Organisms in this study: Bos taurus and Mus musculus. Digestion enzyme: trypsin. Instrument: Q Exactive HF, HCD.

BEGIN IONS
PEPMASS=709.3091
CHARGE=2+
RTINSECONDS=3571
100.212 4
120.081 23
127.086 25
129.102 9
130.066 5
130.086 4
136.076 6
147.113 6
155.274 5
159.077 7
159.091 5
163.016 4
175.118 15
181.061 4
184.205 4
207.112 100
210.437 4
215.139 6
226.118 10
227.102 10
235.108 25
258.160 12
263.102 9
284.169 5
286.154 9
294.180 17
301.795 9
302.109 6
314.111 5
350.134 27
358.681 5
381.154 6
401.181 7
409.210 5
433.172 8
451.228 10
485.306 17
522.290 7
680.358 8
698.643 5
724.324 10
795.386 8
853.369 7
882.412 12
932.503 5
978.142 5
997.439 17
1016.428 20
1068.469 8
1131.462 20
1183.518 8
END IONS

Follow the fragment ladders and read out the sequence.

Precursor record: m/z 709.3091 | charge 2+ | neutral mass 1416.604 Da.

y series read C-terminus first; origin at water plus a proton (19.018):
y1 147.113: +128.095 = K
y2 294.180: +147.067 = F
y3 409.210: +115.030 = D
y4 522.290: +113.080 = L/I
y6 680.358: +158.068 = a gap that fits A + S, or G + T (order open)
y7 795.386: +115.028 = D
y8 882.412: +87.026 = S
y9 997.439: +115.027 = tentatively D
y10 1068.469: +71.030 = A
From the final y ion to the full peptide (MH+): 349.14 = a gap that fits W + Y (order open)

Here is the b series, read from the N-terminus and starting from a proton (1.007):
b2 235.108: +234.101 = a gap that fits A + Y, or F + S, or H + P (order open)
b3 350.134: +115.026 = D

These steps get as far as <234.101>DA<115.027>SD<158.068>LDFK, leaving the gaps open. L is written for L/I.

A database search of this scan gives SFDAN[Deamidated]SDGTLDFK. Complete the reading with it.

The gap of 234.101 is SF, calculated 234.100.
The gap of 115.027 is N[Deamidated], calculated 115.027.
The gap of 158.068 is GT, calculated 158.069.
Calculated mass 1416.605 Da; observed 1416.604 Da.

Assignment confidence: firm, 99%
Assignments:
147.11 y1+
294.18 y2+
409.21 y3+
522.29 y4+
680.36 y6+
795.39 y7+
882.41 y8+
997.44 y9+
1068.47 y10+
1183.52 y11+
235.11 b2+
350.13 b3+
129.10 y1-H2O+
130.09 y1-NH3+
207.11 a2+
159.08 internal GT
215.14 internal TL
263.10 internal FD
120.08 imm(F)